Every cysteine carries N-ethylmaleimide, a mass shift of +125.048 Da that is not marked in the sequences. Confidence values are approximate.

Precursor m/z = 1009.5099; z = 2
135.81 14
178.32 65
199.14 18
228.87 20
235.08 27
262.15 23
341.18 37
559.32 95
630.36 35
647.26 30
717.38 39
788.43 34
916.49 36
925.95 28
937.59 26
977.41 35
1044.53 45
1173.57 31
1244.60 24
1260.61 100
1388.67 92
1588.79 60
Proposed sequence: ASSLASIQSEQQASAPTVSR
How sure: secure
Calculated monoisotopic mass: 2017.0076 Da
Explained intensity: 69%
Bond coverage: 10 of 19
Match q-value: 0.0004
Measured neutral mass: 2017.005 Da
Order not fixed by the main ion series: A1-A5, S6-Q8, P16-V18, S19-R20
Interpreted peaks:
262.15: y2
341.18: b4-H2O
559.32: y5
630.36: y6
717.38: y7
788.43: y8
916.49: y9
1044.53: y10
1173.57: y11
1260.61: y12
1388.67: b14
1588.79: y15

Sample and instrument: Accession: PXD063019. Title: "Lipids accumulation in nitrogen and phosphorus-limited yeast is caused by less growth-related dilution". Species listed for the study: Yarrowia lipolytica and Rhodotorula toruloides. Digest: trypsin. Frag. method: HCD.